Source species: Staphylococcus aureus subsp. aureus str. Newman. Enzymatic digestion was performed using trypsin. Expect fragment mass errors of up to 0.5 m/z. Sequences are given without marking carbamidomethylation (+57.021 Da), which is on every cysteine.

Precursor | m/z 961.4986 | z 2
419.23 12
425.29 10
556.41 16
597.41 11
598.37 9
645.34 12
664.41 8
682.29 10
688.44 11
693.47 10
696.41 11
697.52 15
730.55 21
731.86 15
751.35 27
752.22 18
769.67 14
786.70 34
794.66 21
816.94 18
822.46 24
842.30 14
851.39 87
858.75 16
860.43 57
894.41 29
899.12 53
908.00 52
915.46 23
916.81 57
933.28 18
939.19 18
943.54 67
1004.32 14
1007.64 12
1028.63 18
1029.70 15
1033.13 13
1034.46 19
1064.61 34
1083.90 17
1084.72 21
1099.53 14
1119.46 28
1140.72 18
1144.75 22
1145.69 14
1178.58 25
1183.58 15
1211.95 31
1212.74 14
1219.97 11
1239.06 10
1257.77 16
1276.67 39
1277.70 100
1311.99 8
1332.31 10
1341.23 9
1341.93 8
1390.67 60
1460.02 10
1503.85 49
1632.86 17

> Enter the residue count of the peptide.
Peptide length = 16 residues.

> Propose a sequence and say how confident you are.
YK[Label:13C(6)15N(2)]YTEEELNVLLESLA 99%

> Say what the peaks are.
419.23: y_4, 645.34: y_6, 693.47: b_5, 822.46: b_6, 1064.61: b_8, 1178.58: b_9, 1277.70: b_10, 1390.67: b_11, 1503.85: b_12, 1632.86: b_13, 816.94: b_13^2, 860.43: b_14^2, 1341.93: y_12-NH3

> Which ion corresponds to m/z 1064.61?
m/z 1064.61: b_8, the first 8 residues (YKYTEEEL), charge 1+.

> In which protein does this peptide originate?
33 kDa chaperonin (hslO, A6QEG4), residues 278 to 293.

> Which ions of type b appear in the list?
b5, b6, b8, b9, b10, b11, b12, b13 and b14.

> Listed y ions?
y4 and y6.